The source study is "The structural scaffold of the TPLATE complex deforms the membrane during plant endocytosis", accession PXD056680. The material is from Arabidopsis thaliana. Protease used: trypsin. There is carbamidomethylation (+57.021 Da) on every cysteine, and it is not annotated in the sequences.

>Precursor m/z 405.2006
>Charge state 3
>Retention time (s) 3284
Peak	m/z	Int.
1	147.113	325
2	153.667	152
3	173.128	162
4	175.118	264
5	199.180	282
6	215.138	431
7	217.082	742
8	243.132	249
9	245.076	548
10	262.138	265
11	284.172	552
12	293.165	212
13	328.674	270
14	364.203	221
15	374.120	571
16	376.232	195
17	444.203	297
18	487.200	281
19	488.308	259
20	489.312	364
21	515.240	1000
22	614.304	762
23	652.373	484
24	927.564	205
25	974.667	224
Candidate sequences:
#1 N[Deamidated]EELLVACHK	very strong
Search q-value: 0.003
Residues the ladder does not order: N1-E2
Peaks accounted for:
| m/z | ion |
|---|---|
| 147.11 | y1 +K |
| 284.17 | y2 +H |
| 444.20 | y3 +C |
| 515.24 | y4 +A |
| 614.30 | y5 +V |
| 364.20 | y6^2 +L |
| 245.08 | b2 +N[Deamidated]E |
| 374.12 | b3 +E |
| 487.20 | b4 +L |
| 217.08 | a2 |
| 215.14 | internal EL-CO |
| 243.13 | internal EL |